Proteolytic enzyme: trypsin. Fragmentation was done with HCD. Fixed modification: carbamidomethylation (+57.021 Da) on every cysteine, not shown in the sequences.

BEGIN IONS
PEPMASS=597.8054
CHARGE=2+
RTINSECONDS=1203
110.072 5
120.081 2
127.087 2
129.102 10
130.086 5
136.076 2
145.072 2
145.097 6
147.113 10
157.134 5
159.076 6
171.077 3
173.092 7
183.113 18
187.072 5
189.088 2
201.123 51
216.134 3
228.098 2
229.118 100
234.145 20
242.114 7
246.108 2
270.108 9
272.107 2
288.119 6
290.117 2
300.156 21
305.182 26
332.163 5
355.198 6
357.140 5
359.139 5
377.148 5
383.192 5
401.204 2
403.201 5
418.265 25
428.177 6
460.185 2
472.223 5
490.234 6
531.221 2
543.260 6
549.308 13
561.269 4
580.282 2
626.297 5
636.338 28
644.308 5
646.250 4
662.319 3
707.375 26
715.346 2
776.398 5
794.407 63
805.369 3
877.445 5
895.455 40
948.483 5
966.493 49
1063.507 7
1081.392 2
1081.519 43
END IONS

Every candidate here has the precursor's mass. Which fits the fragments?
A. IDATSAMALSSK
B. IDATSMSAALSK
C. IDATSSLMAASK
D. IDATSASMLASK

The peptide is IDATSASMLASK (D). In terms of matched b and y ions, the counts are 11 for A, 11 for B, 11 for C and 14 for D.

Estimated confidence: 99%
Fragment matches: 147.11 = y1; 234.15 = y2; 305.18 = y3; 418.27 = y4; 549.31 = y5; 636.34 = y6; 707.38 = y7; 794.41 = y8; 895.46 = y9; 966.49 = y10; 1081.52 = y11; 229.12 = b2; 300.16 = b3; 401.20 = b4; 129.10 = y1-H2O; 130.09 = y1-NH3; 216.13 = y2-H2O; 776.40 = y8-H2O; 877.45 = y9-H2O; 948.48 = y10-H2O; 1063.51 = y11-H2O; 383.19 = b4-H2O; 201.12 = a2; 145.10 = int AT-CO; 159.08 = int SA; 171.08 = int TS-H2O; 173.09 = int AT; 187.07 = int DA; 189.09 = int TS; 228.10 = int SAS-H2O; 246.11 = int SAS; 270.11 = int DAT-H2O; 272.11 = int ASM-H2O; 288.12 = int DAT; 290.12 = int ASM; 332.16 = int SML; 377.15 = int SASM; 403.20 = int ASML